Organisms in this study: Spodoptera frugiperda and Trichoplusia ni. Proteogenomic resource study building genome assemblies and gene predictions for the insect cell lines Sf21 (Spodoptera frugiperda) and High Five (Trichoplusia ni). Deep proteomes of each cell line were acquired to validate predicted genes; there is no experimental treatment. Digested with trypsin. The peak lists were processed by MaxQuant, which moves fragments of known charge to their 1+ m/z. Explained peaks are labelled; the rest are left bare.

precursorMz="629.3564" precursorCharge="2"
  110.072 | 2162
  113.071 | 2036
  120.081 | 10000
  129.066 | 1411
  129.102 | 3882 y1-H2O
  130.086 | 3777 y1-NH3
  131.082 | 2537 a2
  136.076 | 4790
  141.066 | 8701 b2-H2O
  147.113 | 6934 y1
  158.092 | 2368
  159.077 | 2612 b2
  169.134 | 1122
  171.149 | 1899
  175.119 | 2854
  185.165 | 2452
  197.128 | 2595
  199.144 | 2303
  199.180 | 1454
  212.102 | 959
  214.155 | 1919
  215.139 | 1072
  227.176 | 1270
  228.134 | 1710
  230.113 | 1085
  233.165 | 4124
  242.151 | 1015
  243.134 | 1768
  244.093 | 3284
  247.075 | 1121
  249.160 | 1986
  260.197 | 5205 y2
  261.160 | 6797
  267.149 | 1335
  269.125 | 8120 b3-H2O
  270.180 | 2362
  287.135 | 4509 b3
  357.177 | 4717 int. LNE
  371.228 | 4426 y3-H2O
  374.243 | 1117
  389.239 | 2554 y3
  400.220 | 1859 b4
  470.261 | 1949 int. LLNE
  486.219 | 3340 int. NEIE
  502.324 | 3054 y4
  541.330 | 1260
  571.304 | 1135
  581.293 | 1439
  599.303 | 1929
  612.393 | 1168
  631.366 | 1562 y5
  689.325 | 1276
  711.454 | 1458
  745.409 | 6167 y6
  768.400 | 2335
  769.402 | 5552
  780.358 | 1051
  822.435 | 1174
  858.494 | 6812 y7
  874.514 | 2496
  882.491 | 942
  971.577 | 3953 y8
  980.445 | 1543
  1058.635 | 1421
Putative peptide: GTQLLNEIEIK, probability 99%
Modifications: none; Formula: C55H96N14O19; Precursor mass error: +0.5 ppm; Share of listed intensity explained: 47%; Observed mass: 1256.698 Da; Order taken from the database: G1-T2